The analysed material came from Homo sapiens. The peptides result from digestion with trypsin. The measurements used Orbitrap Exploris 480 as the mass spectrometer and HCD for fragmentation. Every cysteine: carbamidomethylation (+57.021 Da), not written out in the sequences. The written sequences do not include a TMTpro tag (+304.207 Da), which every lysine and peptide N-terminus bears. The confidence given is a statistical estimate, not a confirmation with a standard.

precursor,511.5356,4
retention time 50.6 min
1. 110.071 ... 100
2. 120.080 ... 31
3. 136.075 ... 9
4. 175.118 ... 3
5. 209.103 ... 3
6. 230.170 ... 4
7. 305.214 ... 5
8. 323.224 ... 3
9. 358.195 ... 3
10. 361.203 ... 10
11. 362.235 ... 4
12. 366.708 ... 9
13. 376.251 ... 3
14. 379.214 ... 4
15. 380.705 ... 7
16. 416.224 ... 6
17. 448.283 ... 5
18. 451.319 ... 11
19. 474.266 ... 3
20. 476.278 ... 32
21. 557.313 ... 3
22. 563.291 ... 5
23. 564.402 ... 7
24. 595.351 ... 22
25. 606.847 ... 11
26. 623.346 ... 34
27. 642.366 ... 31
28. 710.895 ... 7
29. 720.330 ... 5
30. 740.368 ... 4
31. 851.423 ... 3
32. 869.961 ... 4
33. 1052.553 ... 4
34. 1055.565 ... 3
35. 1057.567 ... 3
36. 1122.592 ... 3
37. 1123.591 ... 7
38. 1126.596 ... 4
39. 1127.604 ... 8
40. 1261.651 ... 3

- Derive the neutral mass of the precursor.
  2042.113 Da, from (m/z − 1.00728) × 4.

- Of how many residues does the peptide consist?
  Peptide length = 12 residues.

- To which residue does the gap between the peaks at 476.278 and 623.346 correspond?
  Spacing 147.068 -> phenylalanine (F), residue mass 147.068.

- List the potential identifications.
  GNFHAVYRDDLK (0.99)

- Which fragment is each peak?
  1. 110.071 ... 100 imm. H
2. 120.080 ... 31 imm. F
3. 136.075 ... 9 imm. Y
4. 175.118 ... 3 ?
5. 209.103 ... 3 internal-HA
6. 230.170 ... 4 ?
7. 305.214 ... 5 whole tag
8. 323.224 ... 3 ?
9. 358.195 ... 3 ?
10. 361.203 ... 10 ?
11. 362.235 ... 4 b1
12. 366.708 ... 9 ?
13. 376.251 ... 3 ?
14. 379.214 ... 4 ?
15. 380.705 ... 7 b4^2
16. 416.224 ... 6 b5^2
17. 448.283 ... 5 a2
18. 451.319 ... 11 y1
19. 474.266 ... 3 y9^3
20. 476.278 ... 32 b2
21. 557.313 ... 3 y6^2
22. 563.291 ... 5 ?
23. 564.402 ... 7 y2
24. 595.351 ... 22 a3
25. 606.847 ... 11 y7^2
26. 623.346 ... 34 b3
27. 642.366 ... 31 y8^2
28. 710.895 ... 7 y9^2
29. 720.330 ... 5 ?
30. 740.368 ... 4 b10^2
31. 851.423 ... 3 ?
32. 869.961 ... 4 ?
33. 1052.553 ... 4 ?
34. 1055.565 ... 3 ?
35. 1057.567 ... 3 ?
36. 1122.592 ... 3 ?
37. 1123.591 ... 7 ?
38. 1126.596 ... 4 ?
39. 1127.604 ... 8 ?
40. 1261.651 ... 3 ?